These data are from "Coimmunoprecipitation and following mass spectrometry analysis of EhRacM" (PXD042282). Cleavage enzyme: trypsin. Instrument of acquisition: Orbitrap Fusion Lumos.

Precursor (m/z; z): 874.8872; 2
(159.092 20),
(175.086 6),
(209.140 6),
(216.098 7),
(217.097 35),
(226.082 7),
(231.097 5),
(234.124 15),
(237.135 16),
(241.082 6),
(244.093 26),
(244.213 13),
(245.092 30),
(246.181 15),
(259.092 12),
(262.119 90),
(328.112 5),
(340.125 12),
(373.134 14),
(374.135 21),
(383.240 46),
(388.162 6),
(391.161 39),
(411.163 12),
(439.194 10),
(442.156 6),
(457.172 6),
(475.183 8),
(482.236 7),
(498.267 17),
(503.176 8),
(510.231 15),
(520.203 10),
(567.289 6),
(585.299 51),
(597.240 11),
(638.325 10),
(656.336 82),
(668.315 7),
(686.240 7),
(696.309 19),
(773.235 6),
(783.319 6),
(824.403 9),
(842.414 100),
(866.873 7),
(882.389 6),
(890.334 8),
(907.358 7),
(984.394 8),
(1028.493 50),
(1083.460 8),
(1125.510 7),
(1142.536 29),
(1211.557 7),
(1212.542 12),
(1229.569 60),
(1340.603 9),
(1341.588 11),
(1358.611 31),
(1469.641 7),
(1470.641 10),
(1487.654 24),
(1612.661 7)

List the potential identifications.
FNEESNWWASDHVK (confidence 99%)

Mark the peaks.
{"159.092": "immonium W", "209.140": "int HV-CO", "216.098": "int NE-CO", "226.082": "int NE-H2O", "231.097": "int EE-CO", "234.124": "a2", "237.135": "int HV", "241.082": "int EE-H2O", "244.093": "int NE", "245.092": "b2-NH3", "246.181": "y2", "259.092": "int EE", "262.119": "b2", "340.125": "int SDH", "373.134": "int NEE", "374.135": "b3-NH3", "383.240": "y3", "388.162": "int SNW", "391.161": "b3", "411.163": "int ASDH", "439.194": "int SDHV", "498.267": "y4", "503.176": "b4-NH3", "520.203": "b4", "567.289": "y5-H2O", "585.299": "y5", "638.325": "y6-H2O", "656.336": "y6", "824.403": "y7-H2O", "842.414": "y7", "890.334": "b7-NH3", "907.358": "b7", "1028.493": "y8", "1125.510": "y9-NH3", "1142.536": "y9", "1211.557": "y10-H2O", "1212.542": "y10-NH3", "1229.569": "y10", "1340.603": "y11-H2O", "1341.588": "y11-NH3", "1358.611": "y11", "1469.641": "y12-H2O", "1470.641": "y12-H2O iso1", "1487.654": "y12"}

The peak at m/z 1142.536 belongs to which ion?
m/z 1142.536 is y9: the last 9 residues (NWWASDHVK), charge 1+.

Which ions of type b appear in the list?
b2, b3, b4 and b7.

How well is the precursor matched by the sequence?
The m/z calculates to 874.8868, so the error is +0.5 ppm.

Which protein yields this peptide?
Actin-related protein 2/3 complex subunit (EHI_094120, C4LYJ9), residues 128 to 141 (shared; other genes: 1).